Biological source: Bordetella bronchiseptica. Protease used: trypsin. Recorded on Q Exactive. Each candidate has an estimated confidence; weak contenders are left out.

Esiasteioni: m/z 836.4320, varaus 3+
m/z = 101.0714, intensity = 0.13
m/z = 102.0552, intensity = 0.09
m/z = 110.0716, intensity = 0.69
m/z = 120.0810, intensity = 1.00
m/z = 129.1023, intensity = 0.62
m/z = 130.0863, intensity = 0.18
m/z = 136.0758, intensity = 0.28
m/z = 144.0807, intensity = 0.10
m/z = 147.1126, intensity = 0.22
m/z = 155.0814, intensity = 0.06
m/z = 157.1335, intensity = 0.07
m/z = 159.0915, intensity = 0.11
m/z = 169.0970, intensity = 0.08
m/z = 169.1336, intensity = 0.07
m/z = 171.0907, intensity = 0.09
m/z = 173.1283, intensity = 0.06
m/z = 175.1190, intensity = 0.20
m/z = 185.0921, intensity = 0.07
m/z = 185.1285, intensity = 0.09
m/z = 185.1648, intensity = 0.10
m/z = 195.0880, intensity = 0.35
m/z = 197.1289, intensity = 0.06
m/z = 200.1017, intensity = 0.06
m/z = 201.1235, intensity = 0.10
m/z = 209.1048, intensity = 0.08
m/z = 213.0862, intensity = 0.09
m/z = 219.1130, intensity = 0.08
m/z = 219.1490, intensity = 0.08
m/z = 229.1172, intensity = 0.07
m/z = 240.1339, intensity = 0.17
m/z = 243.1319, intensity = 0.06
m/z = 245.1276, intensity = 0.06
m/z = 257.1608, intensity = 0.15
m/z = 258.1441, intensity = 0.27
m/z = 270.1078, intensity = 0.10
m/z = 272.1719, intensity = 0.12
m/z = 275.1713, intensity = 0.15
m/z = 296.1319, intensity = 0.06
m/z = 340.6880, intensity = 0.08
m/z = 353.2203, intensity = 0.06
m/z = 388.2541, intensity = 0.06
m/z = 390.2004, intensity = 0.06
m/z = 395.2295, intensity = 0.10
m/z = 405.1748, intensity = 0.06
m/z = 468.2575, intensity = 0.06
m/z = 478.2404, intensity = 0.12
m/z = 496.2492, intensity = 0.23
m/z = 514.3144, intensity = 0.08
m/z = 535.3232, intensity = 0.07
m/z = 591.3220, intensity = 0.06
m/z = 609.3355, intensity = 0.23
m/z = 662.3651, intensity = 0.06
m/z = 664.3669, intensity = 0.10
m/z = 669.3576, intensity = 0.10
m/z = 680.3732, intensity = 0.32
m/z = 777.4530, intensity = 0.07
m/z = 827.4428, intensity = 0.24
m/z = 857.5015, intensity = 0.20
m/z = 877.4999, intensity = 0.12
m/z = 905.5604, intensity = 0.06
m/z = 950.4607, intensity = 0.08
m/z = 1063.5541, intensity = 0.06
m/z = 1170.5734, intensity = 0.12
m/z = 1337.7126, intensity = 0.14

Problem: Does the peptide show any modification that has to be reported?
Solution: The answer is no.

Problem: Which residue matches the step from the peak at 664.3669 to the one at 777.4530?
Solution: The separation is 113.0861, consistent with leucine or isoleucine (L/I) at residue mass 113.0841.

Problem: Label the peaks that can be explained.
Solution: 147.11 y1 +K | 275.17 y2 +Q | 388.25 y3 +I | 535.32 y4 +F | 664.37 y5 +E | 777.45 y6 +I | 1337.71 y11 | 669.36 y11++ | 195.09 b2 +HG | 296.13 b3 +T | 496.25 b5 +TV | 609.34 b6 +I | 680.37 b7 +A | 340.69 b7++ | 827.44 b8 +F | 1170.57 b11 +VED | 129.10 y1-H2O | 130.09 y1-NH3 | 257.16 y2-H2O | 258.14 y2-NH3 | 478.24 b5-H2O | 591.32 b6-H2O | 662.37 b7-H2O | 468.26 a5 | 157.13 int. IA-CO | 173.13 int. TV-CO | 185.09 int. DP-CO | 185.13 int. IA | 201.12 int. TV | 213.09 int. DP | 219.11 int. AF | 229.12 int. VE | 243.13 int. IE | 270.11 int. PDG | 390.20 int. IEF | 101.07 imm Q | 102.06 imm E | 110.07 imm H | 120.08 imm F | 136.08 imm Y

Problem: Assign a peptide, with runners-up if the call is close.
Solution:
1. HGTTVIAFVEDPDGYKIEFIQK (confidence 0.99)

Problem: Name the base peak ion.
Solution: The m/z 120.0810 peak is imm F, meaning the immonium ion of phenylalanine.